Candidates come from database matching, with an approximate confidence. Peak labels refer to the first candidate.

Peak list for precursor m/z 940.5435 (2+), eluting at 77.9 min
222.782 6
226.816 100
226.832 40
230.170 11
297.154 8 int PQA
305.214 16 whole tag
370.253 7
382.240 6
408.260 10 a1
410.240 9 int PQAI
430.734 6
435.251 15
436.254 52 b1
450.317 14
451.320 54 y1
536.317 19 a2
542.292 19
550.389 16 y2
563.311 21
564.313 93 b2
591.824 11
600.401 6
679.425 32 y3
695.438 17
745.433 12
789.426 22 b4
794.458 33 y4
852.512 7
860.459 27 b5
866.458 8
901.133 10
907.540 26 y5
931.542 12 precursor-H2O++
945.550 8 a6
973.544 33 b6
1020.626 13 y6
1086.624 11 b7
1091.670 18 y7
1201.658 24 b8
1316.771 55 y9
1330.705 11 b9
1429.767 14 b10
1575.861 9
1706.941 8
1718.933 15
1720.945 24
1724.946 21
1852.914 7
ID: [TMTpro]-MQPQAIIDEVK[TMTpro]
Probability correct: 0.99
Modified residues: a TMTpro tag on the N-terminus and a TMTpro tag on K11
Calculated monoisotopic mass: 1879.0734 Da
Matched intensity: 61%
Cleavages seen: 9 of 10
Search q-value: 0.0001
Protein match: NADH-quinone oxidoreductase subunit F (nuoF, Q6MIR7)
Position in protein: 37-47
Protein's organism: Bdellovibrio bacteriovorus

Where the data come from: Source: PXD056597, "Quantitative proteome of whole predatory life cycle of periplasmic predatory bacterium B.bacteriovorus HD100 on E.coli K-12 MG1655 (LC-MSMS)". The sample derives from Bdellovibrio bacteriovorus HD100. Experimental condition: strain: HD100 and K-12 MG1655; material: cell pellet; genotype: wild type; medium: Ca/HEPES buffer. For digestion, trypsin was used. Instrument: Orbitrap Fusion Lumos.